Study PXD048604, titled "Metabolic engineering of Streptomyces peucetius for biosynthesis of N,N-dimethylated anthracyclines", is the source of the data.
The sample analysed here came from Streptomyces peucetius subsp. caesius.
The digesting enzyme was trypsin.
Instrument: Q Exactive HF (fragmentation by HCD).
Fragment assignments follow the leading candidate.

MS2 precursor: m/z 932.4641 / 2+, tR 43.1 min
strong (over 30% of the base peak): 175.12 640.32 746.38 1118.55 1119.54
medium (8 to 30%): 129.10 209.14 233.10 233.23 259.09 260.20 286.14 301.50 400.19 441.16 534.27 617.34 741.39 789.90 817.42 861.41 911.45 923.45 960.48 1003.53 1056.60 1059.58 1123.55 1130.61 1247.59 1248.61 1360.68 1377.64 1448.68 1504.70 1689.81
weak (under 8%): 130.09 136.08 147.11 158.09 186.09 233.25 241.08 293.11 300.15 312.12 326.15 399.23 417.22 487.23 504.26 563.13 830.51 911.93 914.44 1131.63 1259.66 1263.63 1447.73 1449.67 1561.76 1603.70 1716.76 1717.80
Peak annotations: a2 at 129.10; imm. Y at 136.08; y1-NH3 at 158.09; y1 at 175.12; internal GQ at 186.09; b3 at 286.14; internal GEL at 300.15; b4 at 399.23; y4-NH3 at 400.19; y4 at 417.22; y5-NH3 at 487.23; y5 at 504.26; internal DRYV at 534.27; y6 at 617.34; y11 2+ at 640.32; b7 at 741.39; y7 at 746.38; y14 2+ at 789.90; y8 at 861.41; p-H2O 2+ at 923.45; y9 at 960.48; b9 at 1003.53; b10 at 1118.55; y10 at 1123.55; b11 at 1247.59; b12 at 1360.68; y12-NH3 at 1377.64; b13 at 1447.73; y13-NH3 at 1448.68; b14 at 1504.70; b15 at 1561.76; b16 at 1689.81
Putative peptide: VGELADRYVDELSGGQR, probability 99%
Elemental formula: C78H126N24O29 | Precursor mass error: +0.7 ppm | Matched intensity: 69% | Backbone bonds with an ion: 13 of 16 | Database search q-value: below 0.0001 | Protein: ABC transporter ATP-binding protein (OGH68_07720, A0ABY6I3F8) | Location: 133-149 | Taxon: Streptomyces peucetius | Observed mass: 1862.914 Da